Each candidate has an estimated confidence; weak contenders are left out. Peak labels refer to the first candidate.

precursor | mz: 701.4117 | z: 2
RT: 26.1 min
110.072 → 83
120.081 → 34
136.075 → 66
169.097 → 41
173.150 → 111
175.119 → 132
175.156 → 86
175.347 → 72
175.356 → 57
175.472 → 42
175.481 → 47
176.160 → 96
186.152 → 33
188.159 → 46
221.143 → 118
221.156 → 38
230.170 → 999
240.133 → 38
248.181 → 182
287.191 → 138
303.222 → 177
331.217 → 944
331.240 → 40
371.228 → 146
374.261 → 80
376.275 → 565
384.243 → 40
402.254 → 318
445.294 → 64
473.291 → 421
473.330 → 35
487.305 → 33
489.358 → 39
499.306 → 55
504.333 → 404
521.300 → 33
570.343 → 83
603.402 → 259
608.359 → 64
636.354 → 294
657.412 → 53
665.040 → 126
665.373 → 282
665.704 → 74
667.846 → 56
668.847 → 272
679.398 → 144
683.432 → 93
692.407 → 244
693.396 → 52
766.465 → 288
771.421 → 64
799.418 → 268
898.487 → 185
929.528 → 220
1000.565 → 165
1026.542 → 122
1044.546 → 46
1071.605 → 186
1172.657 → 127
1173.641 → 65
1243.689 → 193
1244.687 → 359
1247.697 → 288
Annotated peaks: 230.170 (cleaved tag) | 331.217 (b1) | 376.275 (y1) | 473.291 (b3) | 504.333 (y2) | 402.254 (b2) | 636.354 (b4) | 766.465 (y4) | 799.418 (b5) | 603.402 (y3) | 692.407 (prec-H2O++) | 929.528 (y5) | 1071.605 (y7) | 898.487 (b6) | 303.222 (a1) | 1000.565 (y6) | 1026.542 (b7) | 374.261 (a2) | 136.075 (imm(Y)) | 771.421 (a5) | 608.359 (a4) | 445.294 (a3) | 384.243 (b2-H2O) | 487.305 (y2-NH3)
Possible sequences:
  [TMT6plex]-TAAYYVQK[TMT6plex] | 99%
PTMs: a TMT 6/10/11-plex tag on the N-terminus and a TMT 6/10/11-plex tag on K8
Molecular formula: C60[13C]8H106N12[15N]2O17
Intensity explained: 61%
Backbone bonds with an ion: 7 of 7
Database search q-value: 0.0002
Protein's organism: Oceanidesulfovibrio marinus
Measured neutral mass: 1400.809 Da
Order not fixed by the main ion series: none

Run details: This one is from Oceanidesulfovibrio marinus. Experimental condition: run type: fraction series; strain: CS1; material: cells. The peptides come from proteins digested with trypsin. Instrument: Q Exactive Plus, HCD.